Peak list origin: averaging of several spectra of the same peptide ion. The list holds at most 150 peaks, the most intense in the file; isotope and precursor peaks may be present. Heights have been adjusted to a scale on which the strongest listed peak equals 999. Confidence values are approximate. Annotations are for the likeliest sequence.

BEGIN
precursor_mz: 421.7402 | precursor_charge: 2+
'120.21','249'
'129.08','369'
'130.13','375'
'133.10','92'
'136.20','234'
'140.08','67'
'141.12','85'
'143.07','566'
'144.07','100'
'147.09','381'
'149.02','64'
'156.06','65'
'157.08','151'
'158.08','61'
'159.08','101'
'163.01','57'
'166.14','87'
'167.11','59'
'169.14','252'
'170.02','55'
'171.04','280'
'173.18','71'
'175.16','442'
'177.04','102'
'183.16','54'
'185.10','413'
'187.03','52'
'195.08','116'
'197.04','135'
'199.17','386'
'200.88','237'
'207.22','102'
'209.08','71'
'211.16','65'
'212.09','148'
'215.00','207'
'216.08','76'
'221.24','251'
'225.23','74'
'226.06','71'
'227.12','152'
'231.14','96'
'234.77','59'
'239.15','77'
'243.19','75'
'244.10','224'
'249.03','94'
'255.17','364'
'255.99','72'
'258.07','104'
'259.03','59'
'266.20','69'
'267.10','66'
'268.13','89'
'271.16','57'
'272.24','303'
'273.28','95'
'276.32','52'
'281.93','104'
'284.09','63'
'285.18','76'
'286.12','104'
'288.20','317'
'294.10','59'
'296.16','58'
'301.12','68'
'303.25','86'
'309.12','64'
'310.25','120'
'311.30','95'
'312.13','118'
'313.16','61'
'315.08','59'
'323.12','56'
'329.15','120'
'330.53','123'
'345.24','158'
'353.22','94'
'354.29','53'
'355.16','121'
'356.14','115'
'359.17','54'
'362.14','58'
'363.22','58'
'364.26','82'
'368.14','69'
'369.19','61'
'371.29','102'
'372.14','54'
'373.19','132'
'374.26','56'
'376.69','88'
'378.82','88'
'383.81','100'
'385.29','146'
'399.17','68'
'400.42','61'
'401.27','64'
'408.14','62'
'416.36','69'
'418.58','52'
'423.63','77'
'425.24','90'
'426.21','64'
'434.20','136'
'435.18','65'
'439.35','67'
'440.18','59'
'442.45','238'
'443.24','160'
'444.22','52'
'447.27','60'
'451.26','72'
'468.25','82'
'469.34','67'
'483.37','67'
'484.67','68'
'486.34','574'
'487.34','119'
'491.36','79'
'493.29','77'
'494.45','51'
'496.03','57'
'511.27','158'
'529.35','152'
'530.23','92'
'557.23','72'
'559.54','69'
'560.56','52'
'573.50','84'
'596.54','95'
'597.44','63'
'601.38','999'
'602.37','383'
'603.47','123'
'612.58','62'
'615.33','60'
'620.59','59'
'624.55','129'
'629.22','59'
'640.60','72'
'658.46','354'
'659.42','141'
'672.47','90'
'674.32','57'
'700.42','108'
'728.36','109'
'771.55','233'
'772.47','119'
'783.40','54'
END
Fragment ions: y1+ at 175.16; y2+ at 272.24; y3+ at 373.19; y4+ at 486.34; y5+ at 601.38; y6+ at 700.42; y7+ at 771.55; b2+ at 143.07; y2-NH3+ at 255.17; y4+ iso1 at 487.34; y5+ iso1 at 602.37; y7+ iso1 at 772.47
Match: AAVDLTPR (99%)
Formula: C36H63N11O12 | Monoisotopic mass: 841.4658 Da | Bonds covered: 7 of 7

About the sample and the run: Sampled organism(s): Zea mays. Acquired with HCD fragmentation. Fragment masses are of low resolution, good to about 0.5 m/z.